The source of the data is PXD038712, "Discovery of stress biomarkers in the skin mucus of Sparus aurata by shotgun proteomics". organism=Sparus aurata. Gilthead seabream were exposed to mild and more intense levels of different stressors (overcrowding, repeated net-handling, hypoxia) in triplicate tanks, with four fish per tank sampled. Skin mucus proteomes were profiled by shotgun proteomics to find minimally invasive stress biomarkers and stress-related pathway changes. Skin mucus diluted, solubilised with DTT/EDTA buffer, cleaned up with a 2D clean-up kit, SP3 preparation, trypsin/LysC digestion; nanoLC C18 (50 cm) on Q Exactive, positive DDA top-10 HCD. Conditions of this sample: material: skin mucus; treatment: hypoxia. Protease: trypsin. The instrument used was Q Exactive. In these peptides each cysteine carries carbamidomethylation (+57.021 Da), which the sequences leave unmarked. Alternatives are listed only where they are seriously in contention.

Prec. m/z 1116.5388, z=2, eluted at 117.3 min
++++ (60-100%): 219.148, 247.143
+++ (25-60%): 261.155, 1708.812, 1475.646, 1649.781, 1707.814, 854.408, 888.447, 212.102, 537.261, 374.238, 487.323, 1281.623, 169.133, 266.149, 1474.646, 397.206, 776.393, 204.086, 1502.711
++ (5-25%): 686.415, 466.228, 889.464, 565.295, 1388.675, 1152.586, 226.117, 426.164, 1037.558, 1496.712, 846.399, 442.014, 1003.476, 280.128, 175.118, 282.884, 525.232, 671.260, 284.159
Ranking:
- [Acetyl]-ASPVSVFNSNALDTHISSTSR (0.90)
Calculated monoisotopic mass: 2231.0818 Da | Precursor error: -8.4 ppm | Intensity explained: 28% | Protein match: Myotubularin (MTM1, A0A671WI66) | Species: Sparus aurata | Precursor neutral mass: 2231.063 Da | Order taken from the database: A1-V4, S5-V6, S9-L12, T14-I16, S17-S20
Annotated peaks:
mz,ion
175.118,y1
537.261,y5
888.447,y8
1003.476,y9
1388.675,y13
1502.711,y14
1649.781,y15
397.206,b4
280.128,b3-H2O
466.228,b5-H2O
565.295,b6-H2O
266.149,SPV-H2O internal
284.159,SPV internal